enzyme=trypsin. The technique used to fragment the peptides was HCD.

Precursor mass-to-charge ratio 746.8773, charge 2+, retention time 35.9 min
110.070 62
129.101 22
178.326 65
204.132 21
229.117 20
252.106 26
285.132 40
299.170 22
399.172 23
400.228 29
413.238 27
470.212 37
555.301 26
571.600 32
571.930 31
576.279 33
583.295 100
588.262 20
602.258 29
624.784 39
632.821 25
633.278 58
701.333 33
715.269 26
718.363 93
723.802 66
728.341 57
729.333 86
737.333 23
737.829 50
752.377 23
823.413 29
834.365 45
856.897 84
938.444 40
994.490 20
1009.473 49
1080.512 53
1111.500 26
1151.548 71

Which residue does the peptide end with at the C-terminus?
The residue is arginine (R).

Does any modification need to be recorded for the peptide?
Modifications to report: none.

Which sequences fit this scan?
DLIAAADASHQPQR
ID confidence: near certain, 99%

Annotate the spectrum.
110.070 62 imm. H
129.101 22 ?
178.326 65 ?
204.132 21 ?
229.117 20 b2
252.106 26 ?
285.132 40 ?
299.170 22 ?
399.172 23 ?
400.228 29 y3
413.238 27 b4
470.212 37 ?
555.301 26 ?
571.600 32 ?
571.930 31 ?
576.279 33 y11^2+
583.295 100 ?
588.262 20 ?
602.258 29 ?
624.784 39 ?
632.821 25 y12^2+
633.278 58 ?
701.333 33 ?
715.269 26 ?
718.363 93 ?
723.802 66 ?
728.341 57 ?
729.333 86 ?
737.333 23 ?
737.829 50 ?
752.377 23 y6
823.413 29 y7
834.365 45 ?
856.897 84 ?
938.444 40 y8
994.490 20 ?
1009.473 49 y9
1080.512 53 y10
1111.500 26 ?
1151.548 71 y11